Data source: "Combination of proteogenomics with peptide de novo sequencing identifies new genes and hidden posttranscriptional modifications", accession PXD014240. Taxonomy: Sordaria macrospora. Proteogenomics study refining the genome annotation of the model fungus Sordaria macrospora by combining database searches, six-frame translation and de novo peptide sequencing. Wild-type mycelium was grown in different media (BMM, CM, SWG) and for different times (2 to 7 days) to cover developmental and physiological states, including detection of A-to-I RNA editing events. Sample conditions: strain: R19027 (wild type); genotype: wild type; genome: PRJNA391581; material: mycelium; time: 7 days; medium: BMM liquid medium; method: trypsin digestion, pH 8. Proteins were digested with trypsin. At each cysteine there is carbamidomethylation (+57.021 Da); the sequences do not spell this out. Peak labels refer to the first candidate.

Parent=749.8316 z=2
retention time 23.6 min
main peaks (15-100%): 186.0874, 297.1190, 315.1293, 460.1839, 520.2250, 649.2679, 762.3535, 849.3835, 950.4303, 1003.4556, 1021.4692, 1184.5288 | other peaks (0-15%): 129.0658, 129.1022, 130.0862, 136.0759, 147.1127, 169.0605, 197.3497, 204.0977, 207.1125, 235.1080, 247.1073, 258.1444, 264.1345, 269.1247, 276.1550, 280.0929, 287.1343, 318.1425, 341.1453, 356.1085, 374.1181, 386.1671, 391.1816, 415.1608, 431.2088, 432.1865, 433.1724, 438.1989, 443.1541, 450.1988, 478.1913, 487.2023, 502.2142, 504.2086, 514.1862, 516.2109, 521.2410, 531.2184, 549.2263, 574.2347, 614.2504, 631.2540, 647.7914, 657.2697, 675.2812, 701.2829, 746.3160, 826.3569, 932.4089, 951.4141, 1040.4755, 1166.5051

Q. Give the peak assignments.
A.
mz,ion
129.10,y1-H2O
130.09,y1-NH3
136.08,imm. Y
147.11,y1
169.06,b2-H2O
186.09,internal-GQ
207.11,internal-YA-CO
235.11,internal-YA
258.14,y2-H2O
276.16,y2
287.13,a3
297.12,b3-H2O
315.13,b3
356.11,internal-EED-H2O
374.12,internal-EED
391.18,y3
450.20,a4
460.18,b4-H2O
478.19,b4
487.20,internal-LEED
502.21,y4-H2O
520.23,y4
531.22,b5-H2O
549.23,b5
631.25,y5-H2O
647.79,y11-H2O++
649.27,y5
762.35,y6
849.38,y7
950.43,y8
1003.46,y9-H2O
1021.47,y9
1184.53,y10

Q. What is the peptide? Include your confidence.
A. EGQYATSLEEDEK
Estimated confidence: 0.99

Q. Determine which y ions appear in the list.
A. y1, y2, y3, y4, y5, y6, y7, y8, y9 and y10.

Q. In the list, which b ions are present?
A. b3, b4 and b5.

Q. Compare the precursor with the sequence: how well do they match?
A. The calculated m/z comes out at 749.8308, for an error of +1.0 ppm.